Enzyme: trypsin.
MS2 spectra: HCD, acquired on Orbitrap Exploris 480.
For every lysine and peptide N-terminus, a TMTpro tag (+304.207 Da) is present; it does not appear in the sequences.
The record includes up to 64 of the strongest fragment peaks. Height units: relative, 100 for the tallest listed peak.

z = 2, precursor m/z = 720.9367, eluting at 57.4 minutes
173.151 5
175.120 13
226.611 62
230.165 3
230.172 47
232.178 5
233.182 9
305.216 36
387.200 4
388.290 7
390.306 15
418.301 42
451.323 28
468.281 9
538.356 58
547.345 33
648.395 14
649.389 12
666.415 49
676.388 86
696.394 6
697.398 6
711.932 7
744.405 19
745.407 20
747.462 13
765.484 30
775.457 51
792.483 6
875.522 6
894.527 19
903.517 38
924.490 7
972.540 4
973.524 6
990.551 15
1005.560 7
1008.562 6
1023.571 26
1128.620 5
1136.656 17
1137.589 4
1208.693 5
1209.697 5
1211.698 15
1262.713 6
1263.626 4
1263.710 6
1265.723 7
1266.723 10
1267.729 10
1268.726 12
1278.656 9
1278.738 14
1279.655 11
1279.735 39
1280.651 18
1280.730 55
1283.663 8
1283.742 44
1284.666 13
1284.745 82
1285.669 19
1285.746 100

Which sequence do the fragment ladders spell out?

The neutral mass calculated from the precursor m/z 720.9367 and charge 2+ is 1439.859 Da.

Stepping through the y ions from the C-terminus, beginning from water plus a proton (19.018):
y1 451.323: +432.305 = K(+304.21)
y2 538.356: +87.033 = S
y3 666.415: +128.059 = Q
y4 765.484: +99.069 = V
y5 894.527: +129.043 = E
y6 1023.571: +129.044 = E
Step from the final y ion to the whole peptide (MH+): 417.30 = L/I with the terminal +304.21

Here is the b series, read from the N-terminus and starting from a proton (1.007):
b1 418.301: +417.294 = L/I with the terminal +304.21
b2 547.345: +129.044 = E
b3 676.388: +129.043 = E
b4 775.457: +99.069 = V
b5 903.517: +128.060 = Q
b6 990.551: +87.034 = S
How far from the last b ion to MH+ minus water? 432.30 = K(+304.21)

Matched to LEEVQSK, 1439.848 Da calc. These steps cannot tell L from I.

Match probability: 99%
Fragment annotation:
  451.323 y1
  538.356 y2
  666.415 y3
  765.484 y4
  894.527 y5
  1023.571 y6
  418.301 b1
  547.345 b2
  676.388 b3
  775.457 b4
  903.517 b5
  990.551 b6
  649.389 y3-NH3
  1005.560 y6-H2O
  972.540 b6-H2O
  973.524 b6-NH3
  390.306 a1
  648.395 a3
  747.462 a4
  875.522 a5
  711.932 parent-H2O²⁺
  305.216 intact tag